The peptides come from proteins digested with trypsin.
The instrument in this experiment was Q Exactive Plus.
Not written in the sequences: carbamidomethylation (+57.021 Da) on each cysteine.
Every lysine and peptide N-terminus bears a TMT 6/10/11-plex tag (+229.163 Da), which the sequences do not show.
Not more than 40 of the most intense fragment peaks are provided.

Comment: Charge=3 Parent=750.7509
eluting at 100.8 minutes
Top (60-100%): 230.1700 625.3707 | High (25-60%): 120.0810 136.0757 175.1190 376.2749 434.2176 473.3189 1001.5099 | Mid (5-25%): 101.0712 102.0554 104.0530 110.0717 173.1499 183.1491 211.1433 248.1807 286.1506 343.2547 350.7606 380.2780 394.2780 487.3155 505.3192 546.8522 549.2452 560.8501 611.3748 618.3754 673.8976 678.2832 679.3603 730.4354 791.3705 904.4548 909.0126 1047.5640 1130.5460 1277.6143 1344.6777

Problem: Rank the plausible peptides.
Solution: LKSWFEPLLEDMQR, 99%

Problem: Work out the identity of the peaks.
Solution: imm Q 101.0712 | imm E 102.0554 | imm M 104.0530 | imm F 120.0810 | y1 175.1190 | PL-CO internal 183.1491 | PL internal 211.1433 | intact tag 230.1700 | y2-NH3 286.1506 | b1 343.2547 | b2++ 350.7606 | b3++ 394.2780 | y3 434.2176 | b4++ 487.3155 | y4 549.2452 | b5++ 560.8501 | b6++ 625.3707 | b7++ 673.8976 | y5 678.2832 | b8++ 730.4354 | y6 791.3705 | y7 904.4548 | b11++ 909.0126 | y8 1001.5099 | y9 1130.5460 | y10 1277.6143